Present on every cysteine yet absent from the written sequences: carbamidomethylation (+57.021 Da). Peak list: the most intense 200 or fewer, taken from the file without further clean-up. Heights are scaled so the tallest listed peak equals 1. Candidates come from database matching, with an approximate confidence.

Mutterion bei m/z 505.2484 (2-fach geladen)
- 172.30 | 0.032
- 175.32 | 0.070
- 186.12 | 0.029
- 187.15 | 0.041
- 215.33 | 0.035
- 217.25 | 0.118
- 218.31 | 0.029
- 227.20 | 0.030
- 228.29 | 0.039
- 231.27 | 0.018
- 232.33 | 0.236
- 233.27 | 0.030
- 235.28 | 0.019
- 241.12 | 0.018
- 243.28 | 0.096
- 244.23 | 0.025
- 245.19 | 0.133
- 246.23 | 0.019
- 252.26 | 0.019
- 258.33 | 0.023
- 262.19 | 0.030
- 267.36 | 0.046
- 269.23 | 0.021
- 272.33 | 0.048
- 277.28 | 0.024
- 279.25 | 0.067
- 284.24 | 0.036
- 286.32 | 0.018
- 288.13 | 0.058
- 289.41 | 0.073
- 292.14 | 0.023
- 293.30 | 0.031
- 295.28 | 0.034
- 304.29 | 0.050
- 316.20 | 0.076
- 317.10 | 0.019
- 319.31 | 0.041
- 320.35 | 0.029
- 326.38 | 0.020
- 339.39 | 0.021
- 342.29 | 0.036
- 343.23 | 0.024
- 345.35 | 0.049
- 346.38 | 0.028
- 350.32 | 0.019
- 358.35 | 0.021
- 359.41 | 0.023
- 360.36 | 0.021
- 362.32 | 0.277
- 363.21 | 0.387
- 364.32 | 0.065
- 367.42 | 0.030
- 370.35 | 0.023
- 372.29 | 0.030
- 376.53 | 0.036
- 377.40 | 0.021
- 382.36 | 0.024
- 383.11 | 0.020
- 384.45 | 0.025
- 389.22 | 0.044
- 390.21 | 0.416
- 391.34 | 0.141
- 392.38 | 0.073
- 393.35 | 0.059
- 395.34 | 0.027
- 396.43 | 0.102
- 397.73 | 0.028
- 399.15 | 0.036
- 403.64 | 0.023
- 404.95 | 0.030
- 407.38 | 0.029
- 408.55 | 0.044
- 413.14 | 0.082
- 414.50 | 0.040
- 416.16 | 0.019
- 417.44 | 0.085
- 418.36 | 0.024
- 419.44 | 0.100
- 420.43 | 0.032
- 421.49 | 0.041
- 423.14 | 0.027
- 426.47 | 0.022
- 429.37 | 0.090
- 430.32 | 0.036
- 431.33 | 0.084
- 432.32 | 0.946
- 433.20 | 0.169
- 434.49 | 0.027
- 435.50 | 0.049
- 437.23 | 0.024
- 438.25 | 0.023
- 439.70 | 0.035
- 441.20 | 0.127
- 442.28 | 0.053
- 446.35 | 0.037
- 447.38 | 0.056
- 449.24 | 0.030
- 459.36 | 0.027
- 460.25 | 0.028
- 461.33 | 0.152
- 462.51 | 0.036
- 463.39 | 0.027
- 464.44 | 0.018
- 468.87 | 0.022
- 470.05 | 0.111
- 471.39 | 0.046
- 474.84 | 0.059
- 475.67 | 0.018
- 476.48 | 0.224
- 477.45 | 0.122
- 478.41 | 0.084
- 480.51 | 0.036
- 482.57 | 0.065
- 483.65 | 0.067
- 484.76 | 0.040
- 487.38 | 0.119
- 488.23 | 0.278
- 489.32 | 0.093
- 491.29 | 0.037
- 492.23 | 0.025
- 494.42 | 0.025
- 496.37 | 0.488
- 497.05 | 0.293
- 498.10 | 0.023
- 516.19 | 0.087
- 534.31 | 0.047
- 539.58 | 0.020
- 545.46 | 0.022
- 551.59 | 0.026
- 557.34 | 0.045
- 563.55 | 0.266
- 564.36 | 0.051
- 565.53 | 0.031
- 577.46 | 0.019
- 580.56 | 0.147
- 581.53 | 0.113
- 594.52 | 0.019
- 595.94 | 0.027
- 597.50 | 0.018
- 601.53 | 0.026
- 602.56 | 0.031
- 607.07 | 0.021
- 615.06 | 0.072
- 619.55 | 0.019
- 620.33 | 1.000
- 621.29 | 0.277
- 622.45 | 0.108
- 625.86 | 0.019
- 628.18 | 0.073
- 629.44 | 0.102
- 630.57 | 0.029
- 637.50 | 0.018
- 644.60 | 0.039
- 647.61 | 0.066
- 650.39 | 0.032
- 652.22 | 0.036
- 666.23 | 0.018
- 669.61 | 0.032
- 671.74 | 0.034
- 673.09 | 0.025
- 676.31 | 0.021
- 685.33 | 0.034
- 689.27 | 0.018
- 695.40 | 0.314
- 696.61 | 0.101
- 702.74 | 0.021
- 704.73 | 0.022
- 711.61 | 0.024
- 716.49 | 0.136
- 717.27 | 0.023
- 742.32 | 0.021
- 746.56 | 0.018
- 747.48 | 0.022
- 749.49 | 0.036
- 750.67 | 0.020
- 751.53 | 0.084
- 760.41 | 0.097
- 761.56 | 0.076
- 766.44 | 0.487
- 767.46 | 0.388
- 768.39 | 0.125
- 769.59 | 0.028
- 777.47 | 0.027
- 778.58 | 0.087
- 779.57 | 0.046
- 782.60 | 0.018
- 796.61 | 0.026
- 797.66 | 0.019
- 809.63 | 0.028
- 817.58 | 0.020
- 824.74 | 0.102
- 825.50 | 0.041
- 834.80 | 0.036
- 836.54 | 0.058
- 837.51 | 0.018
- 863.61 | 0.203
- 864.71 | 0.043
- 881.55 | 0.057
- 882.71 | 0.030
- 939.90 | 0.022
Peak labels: b3 at 186.12; y2 at 232.33; b4 at 243.28; y3 at 363.21; y3 isotope at 364.32; b5 at 390.21; b5 isotope at 391.34; y9-H2O++ at 432.32; y10++ at 470.05; y4 at 476.48; prec-H2O++ at 496.37; b7-H2O at 516.19; b7 at 534.31; y6 at 620.33; y6 isotope at 621.29; b8-H2O at 629.44; b8-H2O isotope at 630.57; b9-H2O at 760.41; y7 at 767.46; y7 isotope at 768.39
Best match: AGGGFGSIMGR, 0.99
Modified residues: none
Molecular formula: C42H68N14O13S
Error: +1.1 ppm
Share of listed intensity explained: 36%
Cleavages seen: 7 of 10
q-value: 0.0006
Species: Myxococcus xanthus
Cleavage: one end was not made by the enzyme

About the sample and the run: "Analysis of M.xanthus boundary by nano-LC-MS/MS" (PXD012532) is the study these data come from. Species sampled: Myxococcus xanthus DK 1622. Recorded for this sample: strain: DK1622; material: colony cells from interaction zone; medium: CTT agar (1.5%); pairing: wild type with wild type (non-boundary); genotype: wild type. Peptides were generated by digestion with trypsin. Instrument used: LTQ Orbitrap Velos. Fragmentation used: CID. Fragment masses are of low resolution, good to about 0.5 m/z.